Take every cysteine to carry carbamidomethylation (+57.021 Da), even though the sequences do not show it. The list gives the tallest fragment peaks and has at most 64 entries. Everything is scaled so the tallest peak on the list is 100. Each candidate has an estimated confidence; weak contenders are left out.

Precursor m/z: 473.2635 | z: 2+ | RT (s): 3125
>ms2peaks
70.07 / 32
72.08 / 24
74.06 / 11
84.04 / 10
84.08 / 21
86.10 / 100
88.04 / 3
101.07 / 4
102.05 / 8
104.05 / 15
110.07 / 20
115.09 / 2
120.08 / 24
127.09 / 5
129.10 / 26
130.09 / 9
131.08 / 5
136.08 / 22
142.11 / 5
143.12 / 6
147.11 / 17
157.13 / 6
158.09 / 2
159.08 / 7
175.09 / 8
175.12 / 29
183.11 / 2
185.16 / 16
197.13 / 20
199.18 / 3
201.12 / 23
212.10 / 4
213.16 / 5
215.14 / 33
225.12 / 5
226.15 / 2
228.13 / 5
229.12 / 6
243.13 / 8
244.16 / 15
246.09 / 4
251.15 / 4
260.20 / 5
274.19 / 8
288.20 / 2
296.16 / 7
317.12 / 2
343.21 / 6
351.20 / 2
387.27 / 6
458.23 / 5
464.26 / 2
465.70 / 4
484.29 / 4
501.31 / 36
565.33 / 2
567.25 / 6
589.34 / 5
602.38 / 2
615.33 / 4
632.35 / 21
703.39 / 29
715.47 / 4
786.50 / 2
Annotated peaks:
175.12 y1 +R
274.19 y2 +V
387.27 y3 +L
501.31 y4 +N
632.35 y5 +M
703.39 y6 +A
243.13 b2 +EL
158.09 y1-NH3
484.29 y4-NH3
615.33 y5-NH3
225.12 b2-H2O
296.16 b3-H2O
102.05 a1
215.14 a2
185.16 LV-CO internal
213.16 LV internal
228.13 NL internal
246.09 MN internal
317.12 AMN internal
72.08 immonium V
84.04 immonium E-H2O
86.10 immonium L/I
104.05 immonium M
Suggested sequence: ELAMNLVR - 99%
Modifications: none; Formula: C40H72N12O12S; Monoisotopic mass: 944.5113 Da; Cleavages seen: 6 of 7; Neutral mass: 944.512 Da; Order taken from the database: E1-L2

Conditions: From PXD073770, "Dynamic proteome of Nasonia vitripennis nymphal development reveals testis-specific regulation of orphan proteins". Organism(s): Nasonia vitripennis. Digestion of the proteins employed trypsin. The instrument in this experiment was Q Exactive HF.